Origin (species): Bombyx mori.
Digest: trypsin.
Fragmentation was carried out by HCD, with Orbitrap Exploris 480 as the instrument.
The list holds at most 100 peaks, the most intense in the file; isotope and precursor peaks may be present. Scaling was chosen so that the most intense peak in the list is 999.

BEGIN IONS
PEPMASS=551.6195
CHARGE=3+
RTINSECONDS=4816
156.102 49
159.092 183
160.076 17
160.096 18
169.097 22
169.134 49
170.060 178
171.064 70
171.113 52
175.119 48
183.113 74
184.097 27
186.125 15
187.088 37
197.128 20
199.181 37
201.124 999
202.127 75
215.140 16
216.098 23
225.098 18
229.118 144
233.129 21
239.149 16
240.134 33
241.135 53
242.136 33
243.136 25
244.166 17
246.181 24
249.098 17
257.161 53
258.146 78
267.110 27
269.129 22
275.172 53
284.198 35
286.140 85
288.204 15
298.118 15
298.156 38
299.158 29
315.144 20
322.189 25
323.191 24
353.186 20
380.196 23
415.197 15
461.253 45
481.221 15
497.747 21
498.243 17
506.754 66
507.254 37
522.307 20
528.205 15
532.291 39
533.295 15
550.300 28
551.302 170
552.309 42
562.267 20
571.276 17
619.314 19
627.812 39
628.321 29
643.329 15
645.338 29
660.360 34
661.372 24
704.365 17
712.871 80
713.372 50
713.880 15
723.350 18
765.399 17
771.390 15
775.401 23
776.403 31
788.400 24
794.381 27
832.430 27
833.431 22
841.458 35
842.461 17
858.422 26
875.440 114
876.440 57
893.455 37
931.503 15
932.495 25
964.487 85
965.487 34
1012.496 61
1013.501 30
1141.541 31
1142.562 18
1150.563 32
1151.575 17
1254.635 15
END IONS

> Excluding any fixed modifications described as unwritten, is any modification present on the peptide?
No, nothing to report.

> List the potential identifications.
DLGILEHSQQAWQK
Certainty: confident, 99%

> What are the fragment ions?
mz,ion
159.09,immonium W
160.10,immonium W 13C
171.11,int. LG
201.12,a2
202.13,a2 13C
215.14,int. LE-CO
216.10,int. SQ
225.10,int. HS
229.12,b2
243.14,int. LE
249.10,int. EH-H2O
257.16,y2-H2O
258.15,a3
267.11,int. EH
275.17,y2
284.20,int. LGI
286.14,b3
315.14,int. WQ
380.20,int. LEH
415.20,int. SQQA
461.25,y3
497.75,y8-H2O(2+)
498.24,y8-NH3(2+)
506.75,y8(2+)
507.25,y8(2+) 13C
532.29,y4
533.30,y4 13C
562.27,y9-H2O(2+)
571.28,y9(2+)
619.31,y10-NH3(2+)
627.81,y10(2+)
643.33,y5-NH3
704.37,y12-NH3(2+)
712.87,y12(2+)
713.37,y12(2+) 13C
713.88,y12(2+) 13C2
771.39,y6-NH3
788.40,y6
858.42,y7-NH3
875.44,y7
876.44,y7 13C
1012.50,y8
1013.50,y8 13C
1141.54,y9
1254.64,y10

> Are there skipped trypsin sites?
There are none.